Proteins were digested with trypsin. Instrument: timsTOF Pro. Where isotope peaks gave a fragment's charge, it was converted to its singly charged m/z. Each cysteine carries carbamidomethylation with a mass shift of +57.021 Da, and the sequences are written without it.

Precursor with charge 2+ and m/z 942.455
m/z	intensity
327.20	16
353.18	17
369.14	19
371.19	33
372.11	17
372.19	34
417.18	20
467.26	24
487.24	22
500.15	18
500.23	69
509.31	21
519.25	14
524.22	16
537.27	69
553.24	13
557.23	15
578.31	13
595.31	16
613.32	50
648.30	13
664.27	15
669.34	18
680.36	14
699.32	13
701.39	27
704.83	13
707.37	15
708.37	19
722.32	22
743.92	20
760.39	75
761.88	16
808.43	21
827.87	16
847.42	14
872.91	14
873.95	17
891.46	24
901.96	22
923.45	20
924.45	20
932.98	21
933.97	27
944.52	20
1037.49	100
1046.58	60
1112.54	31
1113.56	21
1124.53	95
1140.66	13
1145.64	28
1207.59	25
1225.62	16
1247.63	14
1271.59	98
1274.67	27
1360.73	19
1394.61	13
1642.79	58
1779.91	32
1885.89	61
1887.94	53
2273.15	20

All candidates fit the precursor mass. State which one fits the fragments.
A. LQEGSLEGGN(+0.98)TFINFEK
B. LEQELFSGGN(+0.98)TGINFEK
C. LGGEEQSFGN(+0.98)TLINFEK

The answer is LEQELFSGGN(+0.98)TGINFEK, option B. b and y ions matched in the spectrum: 3 for A, 12 for B and 1 for C.

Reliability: confident, 98%
Assignments:
m/z 537.27: y4
m/z 707.37: y6
m/z 923.45: y8
m/z 1037.49: y10
m/z 519.25: y10(2+)
m/z 1124.53: y11
m/z 1271.59: y12
m/z 371.19: b3
m/z 500.23: b4
m/z 613.32: b5
m/z 760.39: b6
m/z 847.42: b7
m/z 353.18: b3-H2O
m/z 595.31: b5-H2O
m/z 924.45: y8+i